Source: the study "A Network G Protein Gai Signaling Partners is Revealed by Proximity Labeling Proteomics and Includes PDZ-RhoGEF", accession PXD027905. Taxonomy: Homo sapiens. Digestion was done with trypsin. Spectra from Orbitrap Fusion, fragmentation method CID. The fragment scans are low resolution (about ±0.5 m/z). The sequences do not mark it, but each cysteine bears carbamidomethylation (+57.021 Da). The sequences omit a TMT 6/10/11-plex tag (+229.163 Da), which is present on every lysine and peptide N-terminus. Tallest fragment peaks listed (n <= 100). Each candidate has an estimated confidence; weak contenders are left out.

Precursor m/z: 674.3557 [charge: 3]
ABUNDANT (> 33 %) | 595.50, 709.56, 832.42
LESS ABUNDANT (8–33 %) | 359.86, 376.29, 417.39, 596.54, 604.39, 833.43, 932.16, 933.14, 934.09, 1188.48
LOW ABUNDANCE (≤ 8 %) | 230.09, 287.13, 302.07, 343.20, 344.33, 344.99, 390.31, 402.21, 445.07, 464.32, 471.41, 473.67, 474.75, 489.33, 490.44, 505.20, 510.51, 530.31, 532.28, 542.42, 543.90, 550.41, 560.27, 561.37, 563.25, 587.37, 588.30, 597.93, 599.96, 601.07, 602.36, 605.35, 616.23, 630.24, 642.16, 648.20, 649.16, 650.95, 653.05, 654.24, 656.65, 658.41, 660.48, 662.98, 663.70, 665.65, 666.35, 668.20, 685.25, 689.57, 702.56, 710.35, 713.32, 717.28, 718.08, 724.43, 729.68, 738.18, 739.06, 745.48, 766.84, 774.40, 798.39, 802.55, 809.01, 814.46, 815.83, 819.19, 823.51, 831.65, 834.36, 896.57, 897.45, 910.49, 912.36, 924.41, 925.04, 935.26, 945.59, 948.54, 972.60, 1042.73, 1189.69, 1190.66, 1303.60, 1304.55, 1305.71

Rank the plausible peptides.
GMADIDIQDDKWR (99%)

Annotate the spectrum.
{"948.54": "y5", "595.50": "y7(2+)", "709.56": "y9(2+)", "287.13": "b1", "489.33": "b3", "604.39": "b4", "717.28": "b5", "832.42": "b6", "945.59": "b7", "1188.48": "b9", "1303.60": "b10", "359.86": "y3(2+) or y6(3+)", "605.35": "b4 M+1"}

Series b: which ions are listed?
b1, b3, b4, b5, b6, b7, b9 and b10.